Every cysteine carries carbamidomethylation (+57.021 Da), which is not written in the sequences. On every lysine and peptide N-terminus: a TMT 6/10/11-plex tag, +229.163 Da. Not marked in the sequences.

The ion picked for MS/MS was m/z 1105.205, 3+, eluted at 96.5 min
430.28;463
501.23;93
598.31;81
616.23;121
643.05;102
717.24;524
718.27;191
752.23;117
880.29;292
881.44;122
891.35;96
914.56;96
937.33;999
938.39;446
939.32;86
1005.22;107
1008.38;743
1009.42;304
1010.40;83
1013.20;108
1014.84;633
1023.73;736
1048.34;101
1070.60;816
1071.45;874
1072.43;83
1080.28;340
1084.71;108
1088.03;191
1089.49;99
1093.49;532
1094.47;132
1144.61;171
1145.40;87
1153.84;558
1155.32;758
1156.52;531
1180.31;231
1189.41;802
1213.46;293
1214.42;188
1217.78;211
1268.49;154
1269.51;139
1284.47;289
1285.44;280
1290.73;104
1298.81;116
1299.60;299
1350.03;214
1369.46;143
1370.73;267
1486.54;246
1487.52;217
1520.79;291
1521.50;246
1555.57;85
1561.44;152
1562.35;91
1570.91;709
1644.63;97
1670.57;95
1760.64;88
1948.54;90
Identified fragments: 501.23 [y4+]; 616.23 [y5+]; 717.24 [y6+]; 880.29 [y7+]; 937.33 [y8+]; 1008.38 [y9+]; 1155.32 [y10+]; 1268.49 [y11+]; 1369.46 [y12+]; 914.56 [y17++]; 430.28 [b2+]; 752.23 [b5+]; 1213.46 [b9+]; 1284.47 [b10+]; 1486.54 [b11+]; 1644.63 [b13+]; 1023.73 [b17++]; 1080.28 [b18++]; 1153.84 [b19++]; 1189.41 [b20++]; 1217.78 [b21++]; 1350.03 [b23++]; 1520.79 [b26++]; 1555.57 [b12-H2O+]; 1144.61 [b19-H2O++]; 718.27 [y6+ iso1]; 881.44 [y7+ iso1]; 938.39 [y8+ iso1]; 1009.42 [y9+ iso1]; 1156.52 [y10+ iso1]; 1214.42 [b9+ iso1]; 1269.51 [y11+ iso1]; 1285.44 [b10+ iso1]; 1487.52 [b11+ iso1]
Proposed peptide: AEPPQCTSLAW(+15.99)SADGQTLFAGYTDNLVR
Estimated confidence: leaning
Other candidates: none

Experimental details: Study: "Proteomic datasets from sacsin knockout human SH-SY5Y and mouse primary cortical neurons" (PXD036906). The sample under study is from Mus musculus. Proteins were digested with trypsin. Fragmented by CID. Fragments were measured at unit resolution, so match them within 0.5 m/z.